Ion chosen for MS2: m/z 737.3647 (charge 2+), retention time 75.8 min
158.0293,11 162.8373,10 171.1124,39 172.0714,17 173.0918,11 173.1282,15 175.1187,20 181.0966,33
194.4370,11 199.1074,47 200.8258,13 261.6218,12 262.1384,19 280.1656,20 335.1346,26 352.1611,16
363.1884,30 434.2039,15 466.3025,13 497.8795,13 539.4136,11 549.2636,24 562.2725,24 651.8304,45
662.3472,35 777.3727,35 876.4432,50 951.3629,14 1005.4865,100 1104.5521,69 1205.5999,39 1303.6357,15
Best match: GNPTVEVDLWTDK, probability 99%
Calculated mass: 1472.7147 Da; Error: +0.1 ppm; Share of listed intensity explained: 70%; Protein: Enolase (O02654); Residues: 16-28; Precursor neutral mass: 1472.715 Da
Annotation: PT-CO internal = 171.1124, b2+ = 172.0714, PT-H2O internal = 181.0966, PT internal = 199.1074, y2+ = 262.1384, b4-H2O+ = 352.1611, y3+ = 363.1884, y4+ = 549.2636, y11++ = 651.8304, y5+ = 662.3472, y6+ = 777.3727, y7+ = 876.4432, y8+ = 1005.4865, y9+ = 1104.5521, y10+ = 1205.5999

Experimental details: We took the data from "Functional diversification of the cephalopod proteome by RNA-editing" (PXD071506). Species listed for the study: Homo sapiens and Doryteuthis pealeii. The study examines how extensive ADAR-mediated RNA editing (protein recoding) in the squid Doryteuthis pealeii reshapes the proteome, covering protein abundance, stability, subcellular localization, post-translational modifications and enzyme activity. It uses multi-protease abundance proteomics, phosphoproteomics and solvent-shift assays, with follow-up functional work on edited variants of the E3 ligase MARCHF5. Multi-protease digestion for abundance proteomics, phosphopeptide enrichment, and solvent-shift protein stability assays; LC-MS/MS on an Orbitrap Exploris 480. The digesting enzyme was trypsin. Instrument: Orbitrap Exploris 480; fragmentation: HCD.